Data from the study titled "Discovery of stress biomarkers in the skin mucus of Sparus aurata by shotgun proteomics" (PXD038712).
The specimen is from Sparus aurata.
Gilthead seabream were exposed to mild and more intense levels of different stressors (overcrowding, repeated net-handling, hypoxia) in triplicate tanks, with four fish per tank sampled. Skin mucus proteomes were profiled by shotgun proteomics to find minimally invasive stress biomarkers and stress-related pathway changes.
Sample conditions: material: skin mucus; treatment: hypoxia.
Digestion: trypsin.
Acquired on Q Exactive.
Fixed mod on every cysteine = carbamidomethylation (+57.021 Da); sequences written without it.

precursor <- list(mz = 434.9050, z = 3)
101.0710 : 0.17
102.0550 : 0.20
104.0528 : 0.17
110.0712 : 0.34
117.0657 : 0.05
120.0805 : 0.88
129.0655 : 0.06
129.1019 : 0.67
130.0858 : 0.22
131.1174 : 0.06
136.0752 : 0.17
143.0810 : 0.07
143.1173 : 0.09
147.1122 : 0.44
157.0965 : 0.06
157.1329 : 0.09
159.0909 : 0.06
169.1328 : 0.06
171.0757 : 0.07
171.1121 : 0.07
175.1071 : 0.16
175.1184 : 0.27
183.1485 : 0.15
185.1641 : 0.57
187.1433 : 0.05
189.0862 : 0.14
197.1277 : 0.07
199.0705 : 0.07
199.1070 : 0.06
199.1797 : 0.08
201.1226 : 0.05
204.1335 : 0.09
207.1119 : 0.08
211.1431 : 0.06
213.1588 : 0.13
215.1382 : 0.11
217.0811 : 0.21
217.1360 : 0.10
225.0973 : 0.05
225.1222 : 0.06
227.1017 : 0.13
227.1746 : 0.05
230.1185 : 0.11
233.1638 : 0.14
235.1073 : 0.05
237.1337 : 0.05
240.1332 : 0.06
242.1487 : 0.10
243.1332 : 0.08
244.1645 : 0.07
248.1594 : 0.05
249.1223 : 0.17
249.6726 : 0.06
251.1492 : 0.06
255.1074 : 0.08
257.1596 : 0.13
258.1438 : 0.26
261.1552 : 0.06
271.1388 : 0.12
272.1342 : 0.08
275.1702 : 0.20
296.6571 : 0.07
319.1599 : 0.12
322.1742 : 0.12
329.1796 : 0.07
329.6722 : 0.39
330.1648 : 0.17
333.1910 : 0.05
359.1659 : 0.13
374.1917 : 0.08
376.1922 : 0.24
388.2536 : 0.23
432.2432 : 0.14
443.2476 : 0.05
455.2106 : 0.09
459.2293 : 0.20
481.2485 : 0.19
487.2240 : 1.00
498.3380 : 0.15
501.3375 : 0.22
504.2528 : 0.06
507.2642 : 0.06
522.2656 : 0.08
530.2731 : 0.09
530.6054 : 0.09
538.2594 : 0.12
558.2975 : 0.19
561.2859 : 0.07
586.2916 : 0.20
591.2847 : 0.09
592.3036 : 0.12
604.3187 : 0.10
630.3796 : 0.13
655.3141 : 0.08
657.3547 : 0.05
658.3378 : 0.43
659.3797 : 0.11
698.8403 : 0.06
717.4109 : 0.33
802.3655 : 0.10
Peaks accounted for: imm(Q) (101.0710); imm(E) (102.0550); y1-H2O (129.1019); y1-NH3 (130.0858); y1 (147.1122); b4-H2O++ (235.1073); b2-NH3 (255.1074); y2-H2O (257.1596); y2-NH3 (258.1438); b2 (272.1342); y2 (275.1702); internal-SEL (330.1648); b3 (359.1659); y3 (388.2536); internal-SELL (443.2476); a4 (459.2293); b4 (487.2240); y4 (501.3375); a5 (558.2975); b5 (586.2916); y5 (630.3796); b6-H2O (655.3141); y6 (717.4109); b7 (802.3655)
Suggested sequence: DRSQVSELLQK 0.99
Mods: none
Error: -0.6 ppm
Explained intensity: 37%
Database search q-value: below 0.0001